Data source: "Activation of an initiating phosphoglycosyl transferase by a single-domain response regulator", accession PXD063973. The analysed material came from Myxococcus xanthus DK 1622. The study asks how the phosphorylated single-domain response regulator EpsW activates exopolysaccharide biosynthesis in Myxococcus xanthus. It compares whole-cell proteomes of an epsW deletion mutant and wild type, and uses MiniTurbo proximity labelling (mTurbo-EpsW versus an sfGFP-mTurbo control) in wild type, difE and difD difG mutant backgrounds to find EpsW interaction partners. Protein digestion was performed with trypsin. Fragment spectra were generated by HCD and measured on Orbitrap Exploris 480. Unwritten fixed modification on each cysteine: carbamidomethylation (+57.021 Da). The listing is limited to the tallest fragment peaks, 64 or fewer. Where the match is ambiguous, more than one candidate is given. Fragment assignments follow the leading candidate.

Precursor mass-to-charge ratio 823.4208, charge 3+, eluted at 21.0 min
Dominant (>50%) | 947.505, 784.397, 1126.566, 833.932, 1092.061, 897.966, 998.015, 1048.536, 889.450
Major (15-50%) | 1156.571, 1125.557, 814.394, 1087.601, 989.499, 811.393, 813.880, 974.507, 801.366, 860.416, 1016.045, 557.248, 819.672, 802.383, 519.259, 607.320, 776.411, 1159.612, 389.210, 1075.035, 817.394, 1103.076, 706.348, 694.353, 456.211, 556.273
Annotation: 389.210 [y4]; 974.507 [y9]; 556.273 [y10^2 +H]; 784.397 [y15^2]; 833.932 [y16^2 +V]; 897.966 [y17^2 +Q]; 947.505 [y18^2 +V]; 998.015 [y19^2 +T]; 1048.536 [y20^2 +T]; 1092.061 [y21^2 +S]; 1156.571 [y22^2 +E]; 802.383 [b8]; 889.450 [y17-NH3^2]; 989.499 [y19-NH3^2]; 456.211 [b5-H2O]; 557.248 [b6-H2O]
Top candidate: GVESTTVQVGAQTVHHYALTGQGK 90%
PTMs: none
Formula: C106H170N32O36
Cleavages seen: 11 of 23
Source protein: Hydrolase, alpha/beta fold family (MXAN_5745, Q1D0E1)
Residues: 19-42
Species: Myxococcus xanthus
Observed mass: 2467.241 Da